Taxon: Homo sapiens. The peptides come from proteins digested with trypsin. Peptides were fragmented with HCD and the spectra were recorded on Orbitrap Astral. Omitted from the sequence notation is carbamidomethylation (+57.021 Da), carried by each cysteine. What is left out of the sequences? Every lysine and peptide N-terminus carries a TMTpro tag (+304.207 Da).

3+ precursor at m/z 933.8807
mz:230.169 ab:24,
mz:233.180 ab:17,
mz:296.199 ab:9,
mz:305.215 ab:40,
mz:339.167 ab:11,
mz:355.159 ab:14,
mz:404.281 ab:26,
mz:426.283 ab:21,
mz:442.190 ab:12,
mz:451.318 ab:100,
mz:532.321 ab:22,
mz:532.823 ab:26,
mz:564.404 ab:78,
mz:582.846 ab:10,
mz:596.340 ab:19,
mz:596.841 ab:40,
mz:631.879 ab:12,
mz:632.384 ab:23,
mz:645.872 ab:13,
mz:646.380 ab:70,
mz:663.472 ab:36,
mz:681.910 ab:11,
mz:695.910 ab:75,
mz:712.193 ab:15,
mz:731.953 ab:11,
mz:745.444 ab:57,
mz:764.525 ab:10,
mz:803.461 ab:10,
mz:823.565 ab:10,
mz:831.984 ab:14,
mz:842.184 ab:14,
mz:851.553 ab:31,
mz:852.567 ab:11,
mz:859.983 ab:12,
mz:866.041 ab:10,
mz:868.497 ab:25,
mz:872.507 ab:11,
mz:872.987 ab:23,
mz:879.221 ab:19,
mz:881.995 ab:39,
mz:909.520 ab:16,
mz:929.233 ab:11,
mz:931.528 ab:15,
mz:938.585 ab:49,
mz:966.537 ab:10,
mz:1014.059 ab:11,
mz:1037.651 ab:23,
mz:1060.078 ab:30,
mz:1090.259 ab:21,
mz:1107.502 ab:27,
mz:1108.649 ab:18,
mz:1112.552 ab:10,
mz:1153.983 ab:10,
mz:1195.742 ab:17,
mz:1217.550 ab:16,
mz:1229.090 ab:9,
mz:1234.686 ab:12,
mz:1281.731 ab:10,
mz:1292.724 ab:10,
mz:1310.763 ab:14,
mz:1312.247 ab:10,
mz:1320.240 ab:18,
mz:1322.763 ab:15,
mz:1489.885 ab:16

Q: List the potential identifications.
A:
1. GGKPDEVVVDGTVSSTVLK (0.99)

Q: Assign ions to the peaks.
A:
305.215: whole tag
426.283: b3++
451.318: y1
532.321: b5++
532.823: b5++ isotope
564.404: y2
596.841: b6++
646.380: b7++
663.472: y3
695.910: b8++
745.444: b9++
764.525: y4
823.565: a3
851.553: b3
859.983: y14-H2O++
872.987: b12-H2O++
881.995: b12++
931.528: b13++
938.585: y6
966.537: b14-NH3++
1037.651: y7
1060.078: b16-H2O++
1292.724: y10-H2O
1310.763: y10
1489.885: b9